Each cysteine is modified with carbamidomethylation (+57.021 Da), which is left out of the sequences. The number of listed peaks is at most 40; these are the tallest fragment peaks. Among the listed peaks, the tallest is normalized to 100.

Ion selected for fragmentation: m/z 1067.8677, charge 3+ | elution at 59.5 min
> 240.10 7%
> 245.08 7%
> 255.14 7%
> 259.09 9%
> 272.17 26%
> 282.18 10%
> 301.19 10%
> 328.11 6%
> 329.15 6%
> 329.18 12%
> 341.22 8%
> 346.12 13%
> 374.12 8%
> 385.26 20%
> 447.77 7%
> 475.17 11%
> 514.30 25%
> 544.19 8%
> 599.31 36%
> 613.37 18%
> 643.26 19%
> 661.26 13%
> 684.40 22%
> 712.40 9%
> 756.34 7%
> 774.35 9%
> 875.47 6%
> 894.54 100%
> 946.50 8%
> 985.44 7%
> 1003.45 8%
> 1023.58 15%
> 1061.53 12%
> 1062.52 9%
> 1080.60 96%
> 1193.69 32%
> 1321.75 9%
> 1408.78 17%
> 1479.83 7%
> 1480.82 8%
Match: TDEESVLQTIDYAEQASQLGEPLAVELPR (confidence 0.99)
Modifications: none | Calculated monoisotopic mass: 3200.5725 Da | Error: +2.7 ppm | Matched intensity: 85% | Cleavages seen: 17 of 28 | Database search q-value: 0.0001 | Taxon: Coprothermobacter proteolyticus | Precursor neutral mass: 3200.581 Da | Order not shown by the fragments: T1-E3, S5-V6, Q8-T9, I10-Q15, P22-L23, P28-R29
Assignments: 272.17: y2, 385.26: y3, 514.30: y4, 613.37: y5, 684.40: y6, 894.54: y8, 447.77: y8++, 1023.58: y9, 1080.60: y10, 1193.69: y11, 1321.75: y12, 1408.78: y13, 1479.83: y14, 346.12: b3, 475.17: b4, 661.26: b6, 774.35: b7, 1003.45: b9, 255.14: y2-NH3, 328.11: b3-H2O, 544.19: b5-H2O, 643.26: b6-H2O, 756.34: b7-H2O, 985.44: b9-H2O, 245.08: internal-DE, 259.09: internal-EE, 282.18: internal-PLA, 329.15: internal-AEQ, 329.18: internal-SQL, 341.22: internal-VLQ, 374.12: internal-DEE, 1480.82: y14 isotope

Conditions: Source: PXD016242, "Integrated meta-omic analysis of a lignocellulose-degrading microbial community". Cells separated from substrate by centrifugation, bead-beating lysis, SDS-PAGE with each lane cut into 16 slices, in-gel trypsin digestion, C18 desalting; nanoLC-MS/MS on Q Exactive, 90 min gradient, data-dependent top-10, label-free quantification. Sample details: organism: SEM1b microbial consortium (Ruminiclostridium thermocellum, Coprothermobacter proteolyticus, Methanothermobacter thermautotrophicus and others); material: cells from culture; medium: spruce cellulose medium; time: 18 h. Protein digestion was performed with trypsin. Mass spectrometer Q Exactive, fragmentation HCD.